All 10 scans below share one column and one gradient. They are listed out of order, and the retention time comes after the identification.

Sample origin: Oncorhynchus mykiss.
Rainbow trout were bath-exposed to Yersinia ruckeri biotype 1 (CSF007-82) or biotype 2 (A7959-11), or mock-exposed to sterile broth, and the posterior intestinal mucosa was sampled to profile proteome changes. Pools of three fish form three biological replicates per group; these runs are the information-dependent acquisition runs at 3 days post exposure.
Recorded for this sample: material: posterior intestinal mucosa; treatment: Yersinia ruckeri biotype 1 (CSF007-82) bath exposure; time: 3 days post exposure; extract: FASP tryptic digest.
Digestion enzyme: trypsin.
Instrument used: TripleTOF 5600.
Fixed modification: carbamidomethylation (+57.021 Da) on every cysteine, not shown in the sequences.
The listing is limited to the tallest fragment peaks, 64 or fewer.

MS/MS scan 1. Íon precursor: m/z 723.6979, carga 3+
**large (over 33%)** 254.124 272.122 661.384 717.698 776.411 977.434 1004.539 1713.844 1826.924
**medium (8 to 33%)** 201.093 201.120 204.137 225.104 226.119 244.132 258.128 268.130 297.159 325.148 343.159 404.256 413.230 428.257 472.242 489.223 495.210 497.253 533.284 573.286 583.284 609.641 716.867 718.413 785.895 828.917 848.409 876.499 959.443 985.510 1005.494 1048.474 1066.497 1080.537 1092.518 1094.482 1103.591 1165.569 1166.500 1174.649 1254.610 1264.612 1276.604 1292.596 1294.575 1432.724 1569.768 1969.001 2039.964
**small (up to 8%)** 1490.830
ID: EAAALGSHGNSAVEVDKETVGK (high)
Peak annotations: y2 (204.137), a3 (244.132), b3 (272.122), b4-18 (325.148), b4 (343.159), y4 (404.256), internal EVDK (472.242), b11-18^2 (489.223), y5 (533.284), b13^2 (583.284), y6 (661.384), y14^2 (716.867), p-18^3 (717.698), y7 (776.411), y16^2 (828.917), y17-18^2 (848.409), b11-18 (977.434), y9 (1004.539), b12-18 (1048.474), b12 (1066.497), y10 (1103.591), b13 (1165.569), y11 (1174.649), b14-18 (1276.604), y14 (1432.724), y15 (1569.768), y17 (1713.844), y18 (1826.924), y20 (1969.001)
Retention time: 31.9 min

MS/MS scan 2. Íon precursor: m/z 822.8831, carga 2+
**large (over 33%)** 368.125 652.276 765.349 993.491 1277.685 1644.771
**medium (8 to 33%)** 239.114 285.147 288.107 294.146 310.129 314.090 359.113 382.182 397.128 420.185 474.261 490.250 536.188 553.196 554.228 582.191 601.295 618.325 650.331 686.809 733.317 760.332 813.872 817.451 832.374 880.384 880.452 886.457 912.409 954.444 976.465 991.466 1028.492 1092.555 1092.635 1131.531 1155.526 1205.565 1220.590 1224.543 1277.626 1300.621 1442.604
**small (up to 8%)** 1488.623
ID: DDHGQVLFDQSGQAK (high)
Peak annotations: b3 (368.125), y5 (490.250), b5 (553.196), y6-17 (601.295), y6 (618.325), b6 (652.276), b7 (765.349), p-18^2 (813.872), b8 (912.409), y9-17 (976.465), y9 (993.491), y10 (1092.555), b10 (1155.526), b11-18 (1224.543), y12 (1277.626)
Retention time: 35.7 min

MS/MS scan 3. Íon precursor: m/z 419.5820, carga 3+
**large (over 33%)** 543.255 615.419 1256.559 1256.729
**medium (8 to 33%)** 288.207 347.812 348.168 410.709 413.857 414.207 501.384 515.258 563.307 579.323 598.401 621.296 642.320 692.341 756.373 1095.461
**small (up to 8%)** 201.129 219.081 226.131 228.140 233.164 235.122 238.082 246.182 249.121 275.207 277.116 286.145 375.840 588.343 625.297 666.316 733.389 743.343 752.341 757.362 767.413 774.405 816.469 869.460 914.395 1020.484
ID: REQEVNLLKK (high)
Peak annotations: y2 (275.207), b3 (414.207), y4 (501.384), a4 (515.258), b4 (543.255), y5-17 (598.401), y5 (615.419), b5-17 (625.297), b5 (642.320), b6 (756.373), b7 (869.460), p (1256.729)
Retention time: 25.1 min

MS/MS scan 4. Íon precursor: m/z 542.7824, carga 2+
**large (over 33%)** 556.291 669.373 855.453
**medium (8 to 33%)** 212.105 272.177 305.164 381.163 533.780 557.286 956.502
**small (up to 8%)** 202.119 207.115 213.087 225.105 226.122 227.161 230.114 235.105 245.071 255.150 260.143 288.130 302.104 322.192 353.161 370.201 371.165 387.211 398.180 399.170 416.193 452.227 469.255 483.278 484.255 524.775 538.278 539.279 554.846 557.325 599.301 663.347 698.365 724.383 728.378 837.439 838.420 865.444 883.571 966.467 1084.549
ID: QTWISFFR (high)
Peak annotations: a2 (202.119), b2-18 (212.105), b2-17 (213.087), b2 (230.114), y2-17 (305.164), y2 (322.192), b3-18 (398.180), b3-17 (399.170), b3 (416.193), y3-17 (452.227), y3 (469.255), p-18^2 (533.780), y4-18 (538.278), y4 (556.291), y5 (669.373), y6-18 (837.439), y6-17 (838.420), y6 (855.453), y7 (956.502)
Retention time: 72.8 min

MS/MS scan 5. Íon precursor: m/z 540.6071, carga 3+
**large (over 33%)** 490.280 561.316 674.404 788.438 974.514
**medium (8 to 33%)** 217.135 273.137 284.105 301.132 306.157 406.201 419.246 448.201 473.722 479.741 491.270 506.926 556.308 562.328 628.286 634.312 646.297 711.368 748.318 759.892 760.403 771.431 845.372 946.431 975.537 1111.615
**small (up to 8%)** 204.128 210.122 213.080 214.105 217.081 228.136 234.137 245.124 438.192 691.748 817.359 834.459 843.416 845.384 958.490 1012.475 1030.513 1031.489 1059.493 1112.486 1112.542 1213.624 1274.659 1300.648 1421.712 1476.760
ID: TPFYHWNLAAIMR (high)
Peak annotations: y3^2 (210.122), internal NL (228.136), y2 (306.157), y3 (419.246), b7^2 (473.722), y4 (490.280), y12^3 (506.926), y5 (561.316), b5-18 (628.286), b5 (646.297), y6 (674.404), y11^2 (711.368), y12^2 (759.892), y7-17 (771.431), y7 (788.438), internal PFYHWN (845.372), b7 (946.431), y8 (974.514), b8 (1059.493), b9-18 (1112.542), y10 (1274.659), y11 (1421.712)
Retention time: 72.3 min

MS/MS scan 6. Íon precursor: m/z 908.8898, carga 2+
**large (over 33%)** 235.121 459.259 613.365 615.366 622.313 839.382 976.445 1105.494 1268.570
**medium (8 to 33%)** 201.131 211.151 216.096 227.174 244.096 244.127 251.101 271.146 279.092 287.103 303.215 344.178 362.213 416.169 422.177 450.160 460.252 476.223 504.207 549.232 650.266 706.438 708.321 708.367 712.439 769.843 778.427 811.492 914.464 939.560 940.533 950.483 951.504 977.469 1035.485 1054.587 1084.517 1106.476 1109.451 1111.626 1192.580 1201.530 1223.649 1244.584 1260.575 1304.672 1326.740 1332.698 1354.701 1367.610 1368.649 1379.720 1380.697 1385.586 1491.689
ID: YDGNVYEHMFEWAR (high)
Peak annotations: a2 (251.101), b2 (279.092), b4 (450.160), b5 (549.232), y12^2 (769.843), y6 (839.382), y7 (976.445), y8 (1105.494), b9 (1109.451), y9 (1268.570), y10 (1367.610)
Retention time: 70.0 min

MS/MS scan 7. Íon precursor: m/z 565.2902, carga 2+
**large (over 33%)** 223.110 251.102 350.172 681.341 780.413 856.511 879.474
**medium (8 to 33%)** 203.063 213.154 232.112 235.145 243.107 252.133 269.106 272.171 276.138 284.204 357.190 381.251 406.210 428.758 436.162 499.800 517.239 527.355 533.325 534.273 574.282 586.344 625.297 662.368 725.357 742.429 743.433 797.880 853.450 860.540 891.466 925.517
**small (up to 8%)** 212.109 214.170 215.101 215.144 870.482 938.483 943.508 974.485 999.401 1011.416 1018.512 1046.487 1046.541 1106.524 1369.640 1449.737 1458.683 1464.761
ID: SYVVFQCVK (high)
Peak annotations: a2 (223.110), b2 (251.102), internal FQ (276.138), b3 (350.172), y3 (406.210), y4-17 (517.239), y4 (534.273), y5 (681.341), y6 (780.413), y7 (879.474)
Retention time: 49.4 min

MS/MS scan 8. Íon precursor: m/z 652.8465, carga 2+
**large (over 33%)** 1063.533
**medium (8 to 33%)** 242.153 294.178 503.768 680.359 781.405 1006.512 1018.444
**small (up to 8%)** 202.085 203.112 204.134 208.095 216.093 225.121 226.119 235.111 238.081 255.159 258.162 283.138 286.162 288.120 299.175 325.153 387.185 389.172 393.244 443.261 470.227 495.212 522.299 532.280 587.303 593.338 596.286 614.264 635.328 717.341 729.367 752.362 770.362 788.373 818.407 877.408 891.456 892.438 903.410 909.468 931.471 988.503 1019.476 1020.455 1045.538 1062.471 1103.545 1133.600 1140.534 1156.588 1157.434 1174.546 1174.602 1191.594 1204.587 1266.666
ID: LQGPQTSAEVFK (high)
Peak annotations: b2-17 (225.121), internal PQ (226.119), b2 (242.153), internal QGP (283.138), internal SAE (288.120), y2 (294.178), b3 (299.175), internal SAEV (387.185), y3 (393.244), y9^2 (503.768), y4 (522.299), y10^2 (532.280), y11-18^2 (587.303), y5 (593.338), y6 (680.359), y7 (781.405), y8-18 (891.456), y8-17 (892.438), y8 (909.468), y9-18 (988.503), y9 (1006.512), y10-18 (1045.538), y10 (1063.533), y11 (1191.594)
Retention time: 41.3 min

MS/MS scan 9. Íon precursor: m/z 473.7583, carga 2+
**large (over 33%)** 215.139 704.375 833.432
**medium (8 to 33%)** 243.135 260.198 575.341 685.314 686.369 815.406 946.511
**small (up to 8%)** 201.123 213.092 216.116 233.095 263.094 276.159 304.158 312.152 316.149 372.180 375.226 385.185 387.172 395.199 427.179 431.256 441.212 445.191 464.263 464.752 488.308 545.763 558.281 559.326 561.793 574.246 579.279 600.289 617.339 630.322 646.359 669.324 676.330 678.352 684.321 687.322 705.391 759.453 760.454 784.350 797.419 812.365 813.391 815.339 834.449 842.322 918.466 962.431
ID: LEESLDLK (high)
Peak annotations: internal SL (201.123), a2 (215.139), b2 (243.135), y2 (260.198), internal SLD (316.149), b3 (372.180), y3 (375.226), internal ESLD (445.191), p-18^2 (464.752), y4 (488.308), y5 (575.341), y6-18 (686.369), b6 (687.322), y7-18 (815.406), y7 (833.432), p (946.511)
Retention time: 40.5 min

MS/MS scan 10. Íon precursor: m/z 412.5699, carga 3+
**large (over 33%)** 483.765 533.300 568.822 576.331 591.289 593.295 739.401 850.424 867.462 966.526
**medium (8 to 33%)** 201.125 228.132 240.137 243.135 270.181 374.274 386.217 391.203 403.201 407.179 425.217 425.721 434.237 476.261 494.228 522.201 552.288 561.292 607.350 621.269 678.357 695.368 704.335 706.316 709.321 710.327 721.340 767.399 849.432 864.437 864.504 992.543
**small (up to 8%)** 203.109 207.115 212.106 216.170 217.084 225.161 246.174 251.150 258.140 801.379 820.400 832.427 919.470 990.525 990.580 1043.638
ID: VAVVQYSDKVK (high)
Peak annotations: b3 (270.181), y3 (374.274), y7-17^2 (425.721), y7^2 (434.237), y8^2 (483.765), internal YSDK (494.228), y9^2 (533.300), y10^2 (568.822), y5 (576.331), y6 (739.401), y7-18 (849.432), y7-17 (850.424), y7 (867.462), y8 (966.526), b9 (990.525)
Retention time: 31.0 min